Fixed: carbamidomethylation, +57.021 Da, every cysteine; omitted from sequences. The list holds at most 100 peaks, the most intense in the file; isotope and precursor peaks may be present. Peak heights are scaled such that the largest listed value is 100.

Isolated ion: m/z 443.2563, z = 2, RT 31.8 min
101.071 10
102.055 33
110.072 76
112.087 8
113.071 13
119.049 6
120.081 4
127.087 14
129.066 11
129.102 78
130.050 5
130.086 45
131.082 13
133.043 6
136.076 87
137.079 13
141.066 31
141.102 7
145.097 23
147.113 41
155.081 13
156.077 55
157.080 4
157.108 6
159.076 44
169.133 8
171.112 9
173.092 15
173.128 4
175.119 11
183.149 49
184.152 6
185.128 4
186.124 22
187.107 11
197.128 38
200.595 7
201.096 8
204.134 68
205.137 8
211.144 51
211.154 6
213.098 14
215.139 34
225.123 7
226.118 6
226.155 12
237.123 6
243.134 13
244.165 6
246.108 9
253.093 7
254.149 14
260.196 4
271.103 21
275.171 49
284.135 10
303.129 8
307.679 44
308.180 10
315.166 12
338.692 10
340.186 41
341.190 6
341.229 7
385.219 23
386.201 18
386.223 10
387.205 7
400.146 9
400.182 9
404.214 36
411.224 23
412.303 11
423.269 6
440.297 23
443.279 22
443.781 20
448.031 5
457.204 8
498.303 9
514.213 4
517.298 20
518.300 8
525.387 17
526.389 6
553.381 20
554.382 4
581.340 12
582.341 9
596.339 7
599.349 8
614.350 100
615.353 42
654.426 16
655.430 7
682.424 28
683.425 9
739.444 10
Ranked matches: {"GTIPLEAGK": "99%"}
Formula: C39H68N10O13
Calculated mass: 884.4967 Da
Intensity explained: 44%
Bonds covered: 7 of 8
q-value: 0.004
Protein: Photosystem II extrinsic protein O (psbO, P11472)
Protein's organism: Synechococcus elongatus
Precursor neutral mass: 884.498 Da
Annotated peaks: 102.055: immonium E | 129.102: y1-H2O+ | 130.086: y1-NH3+ | 131.082: a2+ | 141.066: b2-H2O+ | 147.113: y1+ | 159.076: b2+ | 186.124: y2-H2O+ | 187.107: y2-NH3+ | 204.134: y2+ | 205.137: y2+ M+1 | 244.165: a3+ | 254.149: b3-H2O+ | 275.171: y3+ | 307.679: y6++ | 308.180: y6++ M+1 | 340.186: int(PLE) | 341.190: int(PLE) M+1 | 386.201: y4-H2O+ | 387.205: y4-H2O+ M+1 | 404.214: y4+ | 411.224: int(PLEA) | 517.298: y5+ | 518.300: y5+ M+1 | 596.339: y6-H2O+ | 614.350: y6+ | 615.353: y6+ M+1

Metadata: Sample source (organism): Synechococcus elongatus PCC 7942 = FACHB-805. Conditions of this sample: strain: PCC 7942; material: isolated thylakoid membranes; genotype: wild type; medium: BG11; treatment: growth light (40 µmol photons m-2 s-1); time: 14 days. Protease for the digest: trypsin. Measured on Q Exactive.